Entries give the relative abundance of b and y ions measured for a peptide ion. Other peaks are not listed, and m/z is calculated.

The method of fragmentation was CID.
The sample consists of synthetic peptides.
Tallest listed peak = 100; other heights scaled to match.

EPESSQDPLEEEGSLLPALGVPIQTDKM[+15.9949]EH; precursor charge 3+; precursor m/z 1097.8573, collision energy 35
338.142, 5.92 y5++
356.145, 1.42 b3
432.155, 3.31 y3
509.237, 1.97 y8++
530.209, 1.92 b5
557.763, 42.46 y9++
560.250, 9.88 y4
607.298, 6.73 y10++
635.808, 23.10 y11++
658.268, 5.14 b6
675.277, 5.74 y5
692.350, 16.98 y12++
727.869, 9.02 y13++
773.295, 10.13 b7
776.324, 100.00 y6
776.395, 100.00 y14++
832.937, 24.07 y15++
870.348, 11.08 b8
889.479, 20.52 y16++
904.383, 8.28 y7
961.506, 33.67 y18++
983.432, 16.36 b9
1090.549, 0.77 y20++
1112.474, 4.40 b10
1114.520, 49.66 y9
1155.070, 9.28 y21++
1211.612, 4.01 y22++
1213.588, 7.34 y10
1241.517, 8.72 b11
1270.610, 14.26 y11
1370.559, 4.56 b12
1383.694, 6.02 y12
1425.197, 7.83 y26++
1430.709, 2.62 b27++
1454.731, 3.66 y13
1468.713, 8.26 y27++
1504.226, 2.29 b28++
1514.613, 3.82 b14
1533.235, 3.36 y28++
1551.784, 18.52 y14
1568.748, 0.83 b29++
1664.868, 2.89 y15
1740.781, 9.49 b16
1777.952, 0.89 y16
1837.834, 0.57 b17
1922.005, 0.65 y18

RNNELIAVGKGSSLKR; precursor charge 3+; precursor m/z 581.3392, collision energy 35
175.119, 13.28 y1
193.101, 1.02 b3++
252.169, 1.35 y4++
271.151, 1.40 b2
303.214, 2.95 y2
314.164, 3.29 b5++
324.195, 9.71 y6++
370.706, 7.70 b6++
385.194, 2.62 b3
388.243, 9.80 y7++
406.225, 7.74 b7++
416.754, 30.98 y8++
455.759, 1.64 b8++
466.288, 18.09 y9++
484.270, 6.78 b9++
501.806, 15.42 y10++
514.237, 54.00 b4
548.317, 4.33 b10++
576.828, 0.74 b11++
590.362, 12.46 y5
614.890, 4.89 y12++
620.344, 2.86 b12++
627.321, 34.18 b5
647.383, 100.00 y6
663.860, 5.02 b13++
679.412, 2.69 y13++
720.402, 13.81 b14++
740.405, 42.24 b6
775.478, 24.76 y7
784.449, 36.11 b15++
793.455, 10.23 y15++
811.442, 50.10 b7
832.500, 50.59 y8
910.510, 37.38 b8
931.568, 9.95 y9
967.532, 21.59 b9
1002.605, 8.36 y10
1095.627, 4.79 b10
1115.690, 0.85 y11
1152.648, 0.17 b11
1439.797, 0.12 b14

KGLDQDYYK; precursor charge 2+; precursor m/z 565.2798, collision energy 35
186.124, 1.27 b2
299.208, 7.84 b3
310.176, 14.99 y2
329.164, 0.14 b6++
410.695, 0.34 b7++
414.235, 34.72 b4
416.180, 0.09 y6++
472.722, 0.84 y7++
473.239, 75.15 y3
492.227, 0.30 b8++
501.232, 0.33 y8++
542.293, 2.97 b5
588.266, 5.62 y4
657.320, 72.80 b6
716.325, 44.58 y5
820.384, 27.71 b7
831.352, 17.43 y6
944.436, 14.15 y7
983.447, 43.87 b8
1001.457, 100.00 y8

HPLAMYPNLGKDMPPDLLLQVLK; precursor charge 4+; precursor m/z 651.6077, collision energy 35
210.124, 0.13 b4++
235.119, 2.35 b2
244.166, 6.02 y4++
260.197, 3.41 y2
300.708, 1.91 y5++
348.203, 0.88 b3
357.176, 6.16 b6++
357.250, 6.16 y6++
359.265, 3.78 y3
408.218, 1.05 b11+++
413.792, 4.65 y7++
419.240, 1.55 b4
446.561, 2.14 b12+++
471.305, 1.89 y8++
487.324, 23.39 y4
490.241, 7.68 b13+++
519.266, 11.87 b9++
519.832, 11.87 y9++
522.592, 6.73 b14+++
522.969, 6.73 y14+++
550.281, 7.98 b5
560.664, 6.18 y15+++
568.358, 26.54 y10++
593.285, 11.70 b16+++
598.678, 7.96 y16+++
600.408, 73.34 y5
630.980, 49.34 b17+++
631.029, 49.34 y17+++
633.878, 100.00 y11++
669.337, 33.50 b12++
685.383, 3.50 y18+++
691.392, 3.81 y12++
713.344, 49.83 b6
713.492, 49.83 y6
729.063, 1.59 y19+++
734.857, 63.92 b13++
752.743, 2.98 y20+++
755.439, 4.10 y13++
782.078, 45.04 b21+++
783.950, 26.32 y14++
790.437, 4.13 y21+++
810.397, 2.84 b7
819.773, 15.09 b22+++
822.788, 1.39 y22+++
826.576, 11.68 y7
831.910, 5.50 b15++
840.492, 6.89 y15++
889.424, 72.12 b16++
897.513, 3.98 y16++
924.440, 7.54 b8
941.603, 4.45 y8
945.966, 64.26 b17++
946.040, 64.26 y17++
1002.508, 12.79 b18++
1027.571, 1.58 y18++
1037.524, 1.99 b9
1038.656, 9.39 y9
1059.050, 2.23 b19++
1093.092, 0.27 y19++
1094.545, 0.91 b10
1123.079, 4.16 b20++
1128.610, 0.29 y20++
1135.708, 1.03 y10
1172.613, 4.10 b21++
1381.776, 0.11 y12
1468.708, 0.18 b13

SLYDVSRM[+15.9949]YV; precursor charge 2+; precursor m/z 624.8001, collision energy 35
201.123, 9.64 b2
281.150, 15.76 y2
336.163, 2.04 y5++
364.187, 13.43 b3
385.697, 1.28 y6++
411.211, 9.74 b7++
428.185, 15.97 y3
443.210, 2.87 y7++
479.214, 33.18 b4
484.729, 35.47 b8++
524.742, 100.00 y8++
566.261, 89.11 b9++
578.282, 30.22 b5
581.284, 12.43 y9++
584.286, 20.04 y4
665.314, 5.78 b6
671.318, 58.15 y5
770.387, 20.84 y6
821.415, 24.22 b7
885.413, 32.45 y7
968.451, 53.22 b8
1048.477, 23.97 y8
1131.514, 9.77 b9

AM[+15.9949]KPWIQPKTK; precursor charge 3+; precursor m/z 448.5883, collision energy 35
147.113, 1.64 y1
174.091, 0.10 b3++
188.631, 0.32 y3++
219.080, 11.07 b2
222.617, 0.31 b4++
237.158, 7.98 y4++
248.160, 5.50 y2
315.657, 3.18 b5++
347.175, 3.39 b3
372.199, 16.17 b6++
376.255, 7.73 y3
436.228, 14.97 b7++
444.228, 0.01 b4
450.769, 0.36 y7++
473.308, 100.00 y4
484.755, 1.58 b8++
499.295, 37.96 y8++
548.802, 2.53 b9++
563.343, 80.96 y9++
599.326, 13.85 b10++
601.367, 17.03 y5
630.307, 9.04 b5
636.860, 15.62 y10++
714.451, 5.36 y6
743.391, 11.93 b6
871.449, 4.33 b7
900.530, 1.63 y7
968.502, 0.04 b8
997.583, 2.44 y8
1096.597, 0.02 b9

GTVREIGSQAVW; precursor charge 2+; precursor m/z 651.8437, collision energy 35
205.097, 8.17 y1
258.145, 0.11 b3
304.166, 7.59 y2
357.201, 0.17 b7++
375.203, 2.62 y3
414.246, 3.60 b4
464.746, 1.75 b9++
500.265, 41.11 b10++
503.261, 3.49 y4
543.289, 6.00 b5
549.799, 100.00 b11++
572.809, 1.14 y10++
590.293, 2.48 y5
623.333, 0.42 y11++
656.373, 1.78 b6
713.394, 4.36 b7
760.399, 1.16 y7
800.426, 4.22 b8
889.441, 1.22 y8
928.485, 8.72 b9
999.522, 15.42 b10
1045.542, 0.67 y9
1098.590, 35.16 b11
1245.659, 0.03 y11

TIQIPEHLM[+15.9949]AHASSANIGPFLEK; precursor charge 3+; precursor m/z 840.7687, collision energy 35
276.155, 1.35 y2
317.184, 0.46 y5++
343.198, 8.76 b3
389.239, 0.90 y3
402.237, 0.41 y7++
410.222, 1.03 b7++
456.282, 5.29 b4
459.258, 1.72 y8++
466.764, 1.69 b8++
494.777, 0.93 y9++
536.308, 0.52 y4
538.293, 0.90 y10++
540.281, 1.84 b9++
553.334, 1.41 b5
581.809, 2.13 y11++
633.361, 3.52 y5
644.329, 4.41 b11++
679.848, 7.34 b12++
682.377, 2.57 b6
690.382, 11.60 y6
721.375, 2.42 y14++
723.364, 7.65 b13++
766.880, 5.11 b14++
794.893, 5.43 y15++
802.398, 3.96 b15++
803.466, 7.70 y7
819.436, 30.76 b7
851.435, 2.75 y16++
859.420, 3.38 b16++
917.509, 9.63 y8
932.520, 1.21 b8
944.473, 5.59 b18++
984.486, 2.49 y18++
988.546, 2.38 y9
1033.012, 100.00 y19++
1066.533, 6.53 b20++
1075.578, 4.61 y10
1079.555, 1.43 b9
1089.554, 21.47 y20++
1150.593, 1.90 b10
1153.583, 13.89 y21++
1162.610, 6.48 y11
1210.126, 1.83 y22++
1233.647, 3.92 y12
1287.651, 0.99 b11
1358.688, 0.21 b12
1370.706, 0.13 y13
1441.743, 0.90 y14
1445.721, 0.18 b13
1588.779, 0.10 y15
1701.863, 0.09 y16

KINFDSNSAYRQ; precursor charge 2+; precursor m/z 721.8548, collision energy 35
242.186, 3.97 b2
303.178, 8.84 y2
353.182, 0.14 b6++
356.229, 2.90 b3
410.203, 0.16 b7++
413.196, 0.48 y7++
466.241, 13.26 y3
489.238, 0.21 b9++
503.298, 4.93 b4
537.278, 12.04 y4
544.244, 0.82 y9++
570.770, 0.33 b10++
601.265, 9.25 y10++
618.325, 46.02 b5
624.310, 16.60 y5
648.820, 45.26 b11++
657.807, 36.21 y11++
705.357, 7.78 b6
738.353, 13.98 y6
819.400, 3.20 b7
825.385, 100.00 y7
906.432, 3.50 b8
940.412, 56.25 y8
977.469, 7.35 b9
1087.480, 36.47 y9
1140.532, 7.24 b10
1201.523, 94.14 y10
1296.633, 3.12 b11
1314.607, 34.06 y11

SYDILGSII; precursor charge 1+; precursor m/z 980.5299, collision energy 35
366.130, 6.34 b3
479.214, 6.87 b4
502.324, 8.92 y5
592.298, 15.71 b5
615.408, 3.39 y6
649.319, 8.26 b6
730.435, 3.12 y7
736.351, 28.15 b7
849.435, 100.00 b8
893.498, 1.34 y8

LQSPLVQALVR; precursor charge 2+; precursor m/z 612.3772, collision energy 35
175.119, 0.66 y1
242.150, 26.83 b2
274.187, 5.50 y2
329.182, 19.76 b3
343.221, 0.07 y6++
387.271, 2.51 y3
399.763, 0.82 y7++
426.235, 0.64 b4
448.290, 7.56 y8++
458.309, 5.43 y4
491.806, 22.52 y9++
539.319, 2.27 b5
555.835, 3.65 y10++
586.367, 15.06 y5
638.387, 6.26 b6
685.436, 8.01 y6
766.446, 2.24 b7
798.520, 2.62 y7
837.483, 1.70 b8
895.572, 63.28 y8
950.567, 5.27 b9
982.604, 100.00 y9
1049.635, 4.07 b10
1110.663, 0.22 y10

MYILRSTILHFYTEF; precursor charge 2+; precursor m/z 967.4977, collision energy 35
295.111, 5.70 b2
295.129, 5.70 y2
396.177, 2.12 y3
408.195, 1.42 b3
433.234, 0.41 b7++
521.279, 1.40 b4
535.271, 1.67 y8++
546.318, 2.77 b9++
559.240, 3.19 y4
614.847, 15.64 b10++
629.311, 2.12 y10++
677.380, 5.68 b5
688.381, 47.41 b11++
706.308, 7.31 y5
707.362, 4.21 y11++
763.904, 12.92 y12++
764.412, 5.52 b6
769.913, 41.75 b12++
820.437, 27.34 b13++
820.446, 27.34 y13++
843.367, 33.98 y6
865.460, 21.19 b7
884.958, 100.00 b14++
901.977, 19.04 y14++
956.451, 13.66 y7
978.544, 18.07 b8
1069.535, 4.85 y8
1091.628, 57.08 b9
1170.583, 3.31 y9
1228.687, 38.57 b10
1257.615, 2.87 y10
1375.755, 18.62 b11
1413.716, 2.67 y11
1526.800, 3.21 y12
1538.819, 1.92 b12
1639.866, 12.83 b13
1639.884, 12.83 y13
1802.948, 0.15 y14

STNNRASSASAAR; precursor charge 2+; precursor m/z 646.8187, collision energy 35
246.156, 2.80 y2
303.130, 4.68 b3
317.193, 17.11 y3
325.167, 4.70 y7++
366.175, 3.68 b7++
404.225, 16.81 y4
438.736, 13.61 y9++
445.210, 12.16 b9++
475.262, 38.40 y5
488.726, 22.28 b10++
495.757, 5.88 y10++
524.244, 6.27 b11++
559.763, 27.98 b12++
562.294, 28.91 y6
573.274, 27.20 b5
603.303, 9.11 y12++
649.326, 8.01 y7
720.363, 100.00 y8
731.343, 6.56 b7
818.375, 18.73 b8
889.412, 28.71 b9
976.444, 23.28 b10
1047.481, 37.21 b11
1118.518, 47.02 b12